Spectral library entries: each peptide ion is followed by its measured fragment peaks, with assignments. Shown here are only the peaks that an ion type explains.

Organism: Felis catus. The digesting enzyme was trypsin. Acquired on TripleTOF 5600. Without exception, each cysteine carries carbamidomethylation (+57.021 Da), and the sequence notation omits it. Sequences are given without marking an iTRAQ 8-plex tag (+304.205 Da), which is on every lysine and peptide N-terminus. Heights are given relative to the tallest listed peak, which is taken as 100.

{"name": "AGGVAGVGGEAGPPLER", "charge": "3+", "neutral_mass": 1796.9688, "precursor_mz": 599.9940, "ions": {"982.495": [55, "y_10+"], "925.477": [11, "y_9+"], "816.484": [10, "b_7+"], "788.497": [8, "a_7+"], "739.404": [40, "y_7+"], "717.407": [100, "b_6+"], "668.376": [80, "y_6+"], "660.399": [35, "b_5+"], "611.347": [29, "y_5+"], "594.318": [13, "prec-NH3+++"], "589.367": [58, "b_4+"], "561.365": [19, "a_4+"], "514.295": [33, "y_4+"], "497.280": [10, "y_4-NH3+"], "462.293": [11, "a_3+"], "437.240": [9, "PPLE internal"], "433.270": [20, "b_2+"], "376.251": [32, "b_1+"], "252.132": [8, "GPP internal"], "244.095": [10, "GGE internal"], "175.119": [64, "y_1+"], "158.091": [15, "y_1-NH3+"], "155.081": [12, "GP internal"]}}
Estimated probability: 99%